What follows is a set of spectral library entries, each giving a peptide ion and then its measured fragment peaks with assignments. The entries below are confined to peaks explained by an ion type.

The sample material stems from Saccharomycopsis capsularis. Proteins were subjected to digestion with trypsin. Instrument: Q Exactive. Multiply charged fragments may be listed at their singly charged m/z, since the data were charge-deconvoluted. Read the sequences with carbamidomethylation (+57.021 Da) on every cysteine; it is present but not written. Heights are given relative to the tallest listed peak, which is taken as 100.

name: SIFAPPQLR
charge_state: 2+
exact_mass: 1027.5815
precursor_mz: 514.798
peakList:
- {Mz: 828.469, abundance: 25, label: "y7"}
- {Mz: 681.402, abundance: 21, label: "y6"}
- {Mz: 610.365, abundance: 100, label: "y5"}
- {Mz: 593.342, abundance: 5, label: "y5-NH3"}
- {Mz: 496.284, abundance: 2, label: "y4-NH3"}
- {Mz: 436.253, abundance: 1, label: "internal-PPQL"}
- {Mz: 348.191, abundance: 12, label: "b3"}
- {Mz: 330.180, abundance: 1, label: "b3-H2O"}
- {Mz: 323.172, abundance: 2, label: "internal-PPQ"}
- {Mz: 288.203, abundance: 2, label: "y2"}
- {Mz: 257.160, abundance: 3, label: "y4++"}
- {Mz: 226.119, abundance: 3, label: "internal-PQ"}
- {Mz: 219.112, abundance: 3, label: "internal-FA"}
- {Mz: 201.123, abundance: 29, label: "b2"}
- {Mz: 191.117, abundance: 9, label: "internal-FA-CO"}
- {Mz: 183.112, abundance: 2, label: "b2-H2O"}
- {Mz: 175.119, abundance: 10, label: "y1"}
- {Mz: 173.128, abundance: 65, label: "a2"}
- {Mz: 169.097, abundance: 3, label: "internal-AP"}
- {Mz: 158.092, abundance: 2, label: "y1-NH3"}
- {Mz: 120.081, abundance: 48, label: "F immonium"}
P(correct): 0.99

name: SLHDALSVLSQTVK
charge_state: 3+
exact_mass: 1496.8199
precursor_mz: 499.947
peakList:
- {Mz: 861.509, abundance: 3, label: "y8"}
- {Mz: 805.415, abundance: 14, label: "b8-H2O"}
- {Mz: 774.461, abundance: 4, label: "y7"}
- {Mz: 724.356, abundance: 21, label: "b7"}
- {Mz: 706.349, abundance: 42, label: "b7-H2O"}
- {Mz: 675.401, abundance: 73, label: "y6"}
- {Mz: 657.388, abundance: 6, label: "y6-H2O"}
- {Mz: 637.327, abundance: 24, label: "b6"}
- {Mz: 619.318, abundance: 3, label: "b6-H2O"}
- {Mz: 609.333, abundance: 5, label: "a6"}
- {Mz: 562.318, abundance: 100, label: "y5"}
- {Mz: 544.304, abundance: 5, label: "y5-H2O"}
- {Mz: 524.244, abundance: 51, label: "b5"}
- {Mz: 506.233, abundance: 14, label: "b5-H2O"}
- {Mz: 496.247, abundance: 3, label: "a5"}
- {Mz: 475.286, abundance: 9, label: "y4"}
- {Mz: 458.260, abundance: 5, label: "y4-NH3"}
- {Mz: 457.275, abundance: 5, label: "y4-H2O"}
- {Mz: 453.208, abundance: 29, label: "b4"}
- {Mz: 437.211, abundance: 8, label: "internal-LHDA"}
- {Mz: 435.193, abundance: 3, label: "b4-H2O"}
- {Mz: 430.229, abundance: 4, label: "internal-LSQT"}
- {Mz: 412.220, abundance: 5, label: "b8++"}
- {Mz: 347.227, abundance: 19, label: "y3"}
- {Mz: 338.181, abundance: 12, label: "b3"}
- {Mz: 324.130, abundance: 10, label: "internal-HDA"}
- {Mz: 320.173, abundance: 5, label: "b3-H2O"}
- {Mz: 317.145, abundance: 14, label: "internal-SQT"}
- {Mz: 299.135, abundance: 20, label: "internal-SQT-H2O"}
- {Mz: 253.092, abundance: 24, label: "internal-HD"}
- {Mz: 246.181, abundance: 10, label: "y2"}
- {Mz: 216.096, abundance: 19, label: "internal-SQ"}
- {Mz: 201.122, abundance: 7, label: "b2"}
- {Mz: 187.107, abundance: 6, label: "internal-SV"}
- {Mz: 173.128, abundance: 17, label: "a2"}
- {Mz: 159.112, abundance: 20, label: "internal-SV-CO"}
- {Mz: 147.113, abundance: 23, label: "y1"}
- {Mz: 130.086, abundance: 11, label: "y1-NH3"}
- {Mz: 129.102, abundance: 13, label: "y1-H2O"}
- {Mz: 110.071, abundance: 31, label: "H immonium"}
- {Mz: 101.071, abundance: 7, label: "Q immonium"}
P(correct): 0.99

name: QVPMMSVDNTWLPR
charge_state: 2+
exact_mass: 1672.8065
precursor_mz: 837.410
peakList:
- {Mz: 1446.679, abundance: 53, label: "y12"}
- {Mz: 1349.632, abundance: 7, label: "y11"}
- {Mz: 1218.584, abundance: 40, label: "y10"}
- {Mz: 1087.547, abundance: 40, label: "y9"}
- {Mz: 1000.513, abundance: 12, label: "y8"}
- {Mz: 901.452, abundance: 22, label: "y7"}
- {Mz: 786.424, abundance: 24, label: "y6"}
- {Mz: 723.840, abundance: 14, label: "y12++"}
- {Mz: 672.375, abundance: 4, label: "y5"}
- {Mz: 571.341, abundance: 4, label: "y4"}
- {Mz: 447.169, abundance: 3, label: "internal-PMMS"}
- {Mz: 439.199, abundance: 4, label: "b4-NH3"}
- {Mz: 385.254, abundance: 14, label: "y3"}
- {Mz: 360.140, abundance: 10, label: "internal-PMM"}
- {Mz: 308.160, abundance: 16, label: "b3-NH3"}
- {Mz: 272.171, abundance: 57, label: "y2"}
- {Mz: 255.144, abundance: 7, label: "y2-NH3"}
- {Mz: 229.100, abundance: 58, label: "internal-PM"}
- {Mz: 228.134, abundance: 20, label: "b2"}
- {Mz: 211.107, abundance: 6, label: "b2-NH3"}
- {Mz: 210.123, abundance: 20, label: "b2-H2O"}
- {Mz: 201.105, abundance: 52, label: "internal-PM-CO"}
- {Mz: 200.139, abundance: 100, label: "a2"}
- {Mz: 175.119, abundance: 10, label: "y1"}
- {Mz: 104.053, abundance: 5, label: "M immonium"}
P(correct): 0.99